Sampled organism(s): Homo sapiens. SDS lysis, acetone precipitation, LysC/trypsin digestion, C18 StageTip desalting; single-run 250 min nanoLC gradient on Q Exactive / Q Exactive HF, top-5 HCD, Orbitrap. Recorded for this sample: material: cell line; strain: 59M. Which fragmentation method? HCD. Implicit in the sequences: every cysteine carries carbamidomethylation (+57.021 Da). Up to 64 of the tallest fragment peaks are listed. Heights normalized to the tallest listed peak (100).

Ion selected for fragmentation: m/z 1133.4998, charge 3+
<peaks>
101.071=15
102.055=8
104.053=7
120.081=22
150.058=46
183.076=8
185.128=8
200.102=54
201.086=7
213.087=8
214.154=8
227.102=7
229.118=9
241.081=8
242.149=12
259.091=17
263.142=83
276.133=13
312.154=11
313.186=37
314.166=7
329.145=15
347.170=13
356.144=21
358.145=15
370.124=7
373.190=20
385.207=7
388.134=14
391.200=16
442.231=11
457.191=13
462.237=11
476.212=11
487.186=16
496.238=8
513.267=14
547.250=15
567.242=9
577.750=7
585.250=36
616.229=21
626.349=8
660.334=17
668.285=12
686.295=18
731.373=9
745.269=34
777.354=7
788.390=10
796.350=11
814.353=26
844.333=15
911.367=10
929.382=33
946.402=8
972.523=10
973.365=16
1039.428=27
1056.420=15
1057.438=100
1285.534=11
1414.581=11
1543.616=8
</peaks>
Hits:
  PEETQTQDQPMEEEEVETFAFQAEIAQLM (0.99)
Modifications: none | Formula: C145H220N34O56S2 | Calculated mass: 3397.4854 Da | Mass error: -2.3 ppm | Intensity explained: 82% | Backbone bonds with an ion: 15 of 28 | Measured neutral mass: 3397.478 Da
Peak identities:
- b9, 1057.44
- y2, 263.14
- internal-QA, 200.10
- y1, 150.06
- internal-IAQ, 313.19
- b5, 585.25
- internal-PMEEEE, 745.27
- b8, 929.38
- b9-H2O, 1039.43
- b7, 814.35
- immonium F, 120.08
- internal-PMEEE, 616.23
- b3, 356.14
- y3-H2O, 373.19
- b6, 686.30
- internal-EE, 259.09
- y3, 391.20
- internal-PMEE, 487.19
- immonium Q, 101.07
- internal-QAE, 329.15
- internal-EEE, 388.13
- internal-AFQ, 347.17
- internal-FQ, 276.13
- b4, 457.19
- b6-H2O, 668.29
- internal-QL, 242.15
- b12, 1414.58
- y4, 462.24
- b11, 1285.53
- b7-H2O, 796.35
- internal-FQAE, 476.21
- internal-QAEI, 442.23
- b8-H2O, 911.37
- internal-EV, 229.12
- b5-H2O, 567.24
- internal-QL-CO, 214.15
- immonium E, 102.06
- internal-EE-H2O, 241.08
- internal-AE-H2O, 183.08
- internal-IA, 185.13
- b13, 1543.62
- immonium M, 104.05
- internal-AEIA, 385.21
- internal-AE, 201.09
- internal-EEE-H2O, 370.12
- b2, 227.10